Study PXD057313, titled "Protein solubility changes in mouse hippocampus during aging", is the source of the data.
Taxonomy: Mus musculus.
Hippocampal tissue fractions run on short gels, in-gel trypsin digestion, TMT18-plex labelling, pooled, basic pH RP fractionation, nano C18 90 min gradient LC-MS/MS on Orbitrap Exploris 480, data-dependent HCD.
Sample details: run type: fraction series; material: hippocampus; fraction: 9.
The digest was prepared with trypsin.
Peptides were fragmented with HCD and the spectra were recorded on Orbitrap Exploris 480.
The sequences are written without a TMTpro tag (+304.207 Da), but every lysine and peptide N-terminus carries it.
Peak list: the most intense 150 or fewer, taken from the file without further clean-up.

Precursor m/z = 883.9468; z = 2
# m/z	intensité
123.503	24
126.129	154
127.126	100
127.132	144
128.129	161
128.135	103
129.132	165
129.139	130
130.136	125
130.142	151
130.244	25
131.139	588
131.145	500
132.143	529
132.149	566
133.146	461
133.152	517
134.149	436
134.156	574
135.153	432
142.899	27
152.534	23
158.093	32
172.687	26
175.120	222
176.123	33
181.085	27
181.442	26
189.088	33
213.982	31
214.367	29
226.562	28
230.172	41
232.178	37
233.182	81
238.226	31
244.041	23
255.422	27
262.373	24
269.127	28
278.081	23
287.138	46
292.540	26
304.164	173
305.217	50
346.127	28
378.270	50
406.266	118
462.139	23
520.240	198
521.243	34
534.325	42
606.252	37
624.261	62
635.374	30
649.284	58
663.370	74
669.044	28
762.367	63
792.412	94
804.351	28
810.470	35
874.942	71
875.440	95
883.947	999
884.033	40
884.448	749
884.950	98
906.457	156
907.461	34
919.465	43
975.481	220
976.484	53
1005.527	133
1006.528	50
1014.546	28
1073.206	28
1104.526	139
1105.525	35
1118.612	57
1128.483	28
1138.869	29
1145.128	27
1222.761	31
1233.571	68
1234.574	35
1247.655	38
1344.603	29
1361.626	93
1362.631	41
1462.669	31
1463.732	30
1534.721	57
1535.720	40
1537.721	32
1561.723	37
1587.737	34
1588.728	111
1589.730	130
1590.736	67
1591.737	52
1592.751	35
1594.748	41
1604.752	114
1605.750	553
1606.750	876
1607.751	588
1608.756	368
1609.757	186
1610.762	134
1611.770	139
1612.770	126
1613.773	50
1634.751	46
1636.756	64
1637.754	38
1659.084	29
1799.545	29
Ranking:
- TQEEGGVLESEER, almost certain
Precursor error: +7.7 ppm
Share of listed intensity explained: 67%
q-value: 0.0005
Protein: G patch domain-containing protein 2 (Gpatch2, Q7TQC7)
Labelled peaks: y1 at 175.120, y2 at 304.164, y4 at 520.240, y5 at 649.284, y6 at 762.367, y9 at 975.481, y10 at 1104.526, y11 at 1233.571, y12 at 1361.626, b1 at 406.266, b2 at 534.325, b3 at 663.370, b4 at 792.412, b6 at 906.457, b7 at 1005.527, b8 at 1118.612, b9 at 1247.655, b11 at 1463.732, y1-NH3 at 158.093, y2-NH3 at 287.138, y12-NH3 at 1344.603, a1 at 378.270, a3 at 635.374, parent-H2O^2 at 874.942, parent-NH3^2 at 875.440, parent^2 at 883.947, ESE internal at 346.127, whole tag at 305.217, reporter at 126.129, reporter at 127.126, reporter at 127.132, reporter at 128.129, reporter at 128.135, reporter at 129.132, reporter at 129.139, reporter at 130.136, reporter at 130.142, reporter at 131.139, reporter at 131.145, reporter at 132.143, reporter at 132.149, reporter at 133.146, reporter at 133.152, reporter at 134.149, reporter at 134.156, reporter at 135.153, y1+i at 176.123, y4+i at 521.243, parent^2+i at 884.448, parent^2+2i at 884.950, b6+i at 907.461, y9+i at 976.484, b7+i at 1006.528, y10+i at 1105.525, y11+i at 1234.574, y12+i at 1362.631